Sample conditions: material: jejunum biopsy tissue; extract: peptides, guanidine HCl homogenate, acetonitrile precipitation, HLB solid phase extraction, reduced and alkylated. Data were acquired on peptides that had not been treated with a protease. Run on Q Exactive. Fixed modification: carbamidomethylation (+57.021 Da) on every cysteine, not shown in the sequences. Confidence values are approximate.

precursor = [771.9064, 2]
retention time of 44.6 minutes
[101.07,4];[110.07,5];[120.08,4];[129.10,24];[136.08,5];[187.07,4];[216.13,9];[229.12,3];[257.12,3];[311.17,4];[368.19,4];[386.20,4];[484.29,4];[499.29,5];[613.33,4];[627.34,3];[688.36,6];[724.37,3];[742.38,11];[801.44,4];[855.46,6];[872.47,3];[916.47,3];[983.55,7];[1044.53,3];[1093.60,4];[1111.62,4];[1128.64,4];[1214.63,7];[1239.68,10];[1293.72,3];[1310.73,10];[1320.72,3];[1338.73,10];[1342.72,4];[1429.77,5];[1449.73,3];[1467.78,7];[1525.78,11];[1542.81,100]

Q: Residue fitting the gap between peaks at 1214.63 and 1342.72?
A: The residue matching the gap of 128.09 is lysine (K), residue mass 128.09.

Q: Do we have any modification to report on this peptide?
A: Yes. Modification entry: acetylation on the N-terminus.

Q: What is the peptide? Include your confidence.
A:
1. [Acetyl]-ASKGLQDLKQQVEG (very strong, 99%)

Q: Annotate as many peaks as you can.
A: imm Q = 101.07 | y2-H2O = 187.07 | b3-H2O = 311.17 | b4-H2O = 368.19 | b4 = 386.20 | int(KQQV) = 484.29 | b5 = 499.29 | b6 = 627.34 | y6 = 688.36 | b7-H2O = 724.37 | b7 = 742.38 | y7 = 801.44 | b8 = 855.46 | y8 = 916.47 | b9 = 983.55 | y9 = 1044.53 | b10-H2O = 1093.60 | b10 = 1111.62 | y11 = 1214.63 | b11 = 1239.68 | a12 = 1310.73 | b12-H2O = 1320.72 | b12 = 1338.73 | y12 = 1342.72 | y13 = 1429.77 | b13 = 1467.78 | prec = 1542.81

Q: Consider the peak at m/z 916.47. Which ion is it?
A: The peak at m/z 916.47 is the ion y8, which here means the last 8 residues (DLKQQVEG), charge 1+.

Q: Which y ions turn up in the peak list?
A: y6, y7, y8, y9, y11, y12 and y13.

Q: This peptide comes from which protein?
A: Adipogenesis regulatory factor (ADIRF, Q15847), residues 2 to 15.

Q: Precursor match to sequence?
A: Against the calculated m/z of 771.9097, the error is -4.3 ppm.